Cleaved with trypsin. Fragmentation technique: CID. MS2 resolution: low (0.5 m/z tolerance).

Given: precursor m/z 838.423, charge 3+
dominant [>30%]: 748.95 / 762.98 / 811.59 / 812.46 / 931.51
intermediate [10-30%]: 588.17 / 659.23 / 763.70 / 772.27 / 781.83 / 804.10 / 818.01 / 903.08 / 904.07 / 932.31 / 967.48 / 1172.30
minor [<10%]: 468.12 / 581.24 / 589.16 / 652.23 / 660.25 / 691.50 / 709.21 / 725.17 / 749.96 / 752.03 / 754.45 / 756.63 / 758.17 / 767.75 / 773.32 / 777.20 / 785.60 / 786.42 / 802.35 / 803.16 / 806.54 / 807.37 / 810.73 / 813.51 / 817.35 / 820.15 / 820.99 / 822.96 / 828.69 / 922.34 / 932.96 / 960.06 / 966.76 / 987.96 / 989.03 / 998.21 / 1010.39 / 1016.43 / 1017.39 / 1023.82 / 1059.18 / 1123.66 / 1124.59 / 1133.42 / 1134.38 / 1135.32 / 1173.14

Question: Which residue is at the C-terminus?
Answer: Lysine, written K.

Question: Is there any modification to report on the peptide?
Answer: Yes. Reportable: carbamidomethylation on the N-terminus.

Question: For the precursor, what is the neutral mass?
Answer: 2512.247 Da, obtained as 3 × (m/z − 1.00728).

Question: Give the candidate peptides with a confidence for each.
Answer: [Carbamidomethyl]-IPEALAGPPNDFGLFLSDDDPKK
Match probability: 0.85
Alternatives: nothing close

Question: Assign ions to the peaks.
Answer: 468.12 [b4] | 581.24 [b5] | 652.23 [b6] | 709.21 [b7] | 748.95 [y13++] | 781.83 [y22+++] | 804.10 [y7] | 903.08 [y16++ or b9] | 931.51 [y17++] | 966.76 [y18++] | 1172.30 [y22++]